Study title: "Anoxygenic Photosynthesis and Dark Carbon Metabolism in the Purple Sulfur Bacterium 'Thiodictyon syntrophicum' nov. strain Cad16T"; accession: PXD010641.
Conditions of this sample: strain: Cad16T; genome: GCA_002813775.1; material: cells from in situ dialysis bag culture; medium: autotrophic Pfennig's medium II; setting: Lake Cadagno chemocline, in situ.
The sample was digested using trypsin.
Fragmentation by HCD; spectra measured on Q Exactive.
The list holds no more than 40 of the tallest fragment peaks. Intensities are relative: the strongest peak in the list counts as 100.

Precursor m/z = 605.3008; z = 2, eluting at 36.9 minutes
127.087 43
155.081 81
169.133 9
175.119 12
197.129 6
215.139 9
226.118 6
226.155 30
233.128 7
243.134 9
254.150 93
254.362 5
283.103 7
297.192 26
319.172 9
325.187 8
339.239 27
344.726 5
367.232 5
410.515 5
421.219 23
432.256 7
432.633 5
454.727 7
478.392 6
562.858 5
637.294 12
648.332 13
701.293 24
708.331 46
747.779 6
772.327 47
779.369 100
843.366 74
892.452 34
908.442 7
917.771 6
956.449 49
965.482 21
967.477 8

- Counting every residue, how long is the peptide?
  Its length is 11 residues.

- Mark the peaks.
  [(127.087, "a2"), (155.081, "b2"), (169.133, "int(PV-28)"), (175.119, "y1"), (197.129, "int(PV)"), (226.155, "a3"), (254.150, "b3"), (339.239, "a4"), (367.232, "b4"), (421.219, "y3-64"), (637.294, "y5-64"), (701.293, "y5"), (708.331, "y6-64"), (772.327, "y6"), (779.369, "y7-64"), (843.366, "y7"), (892.452, "y8-64"), (956.449, "y8")]

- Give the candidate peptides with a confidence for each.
  GPVIAATDYM[Oxidation]R
Assignment confidence: almost certain, 99%

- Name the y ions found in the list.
  y1, y5, y6, y7 and y8.

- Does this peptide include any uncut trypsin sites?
  The peptide contains none.